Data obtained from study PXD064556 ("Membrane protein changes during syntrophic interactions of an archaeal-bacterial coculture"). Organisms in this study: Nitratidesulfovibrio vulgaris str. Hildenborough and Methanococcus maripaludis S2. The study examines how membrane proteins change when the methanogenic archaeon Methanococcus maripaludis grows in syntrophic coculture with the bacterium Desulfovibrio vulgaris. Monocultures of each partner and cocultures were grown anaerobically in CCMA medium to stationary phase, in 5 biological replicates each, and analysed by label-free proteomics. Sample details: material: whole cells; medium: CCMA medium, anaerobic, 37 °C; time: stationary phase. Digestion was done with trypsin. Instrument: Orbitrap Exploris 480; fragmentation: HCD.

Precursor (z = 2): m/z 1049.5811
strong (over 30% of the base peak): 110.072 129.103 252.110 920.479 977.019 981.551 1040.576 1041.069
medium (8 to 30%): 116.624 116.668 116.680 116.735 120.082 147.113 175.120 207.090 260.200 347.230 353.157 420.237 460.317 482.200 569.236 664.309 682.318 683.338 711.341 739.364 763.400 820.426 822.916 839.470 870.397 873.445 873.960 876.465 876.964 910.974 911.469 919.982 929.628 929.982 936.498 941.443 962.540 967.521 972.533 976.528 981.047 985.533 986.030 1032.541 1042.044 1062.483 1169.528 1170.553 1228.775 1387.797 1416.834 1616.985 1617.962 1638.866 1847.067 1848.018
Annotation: y1 +K at 147.113, y2 +L at 260.200, y3 +S at 347.230, y4 +L at 460.317, y8 at 929.628, y11 +AID at 1228.775, y13 +GM at 1416.834, y17 at 1847.067, y18^2 +N at 981.047, b2 +HN at 252.110, b3 +T at 353.157, b4 +E at 482.200, b5 +S at 569.236, b6 +L at 682.318, b8 +GM at 870.397, b11 +AID at 1169.528, b15 at 1638.866, b16^2 +L at 876.465, b17^2 +S at 919.982, b18^2 +L at 976.528, y1-18 at 129.103, y18-17^2 at 972.533, b6-18 at 664.309, b13-17^2 at 711.341, b17-18^2 at 910.974, b17-17^2 at 911.469, b18-18^2 at 967.521, prec-18^2 at 1040.576, prec-17^2 at 1041.069, Imm-H at 110.072, b16^2 M+1 at 876.964, b17^2 M+1 at 920.479, y18^2 M+1 at 981.551
ID: HNTESLGMAIDRLSILSLK 99%
Molecular formula: C90H156N26O29S
Calculated mass: 2097.1252 Da
Mass error: +10.7 ppm
Protein: DUF4254 domain-containing protein (DVU_1886, Q72AV4)
Species: Nitratidesulfovibrio vulgaris
Order taken from the database: G7-M8, A9-D11, R12-I15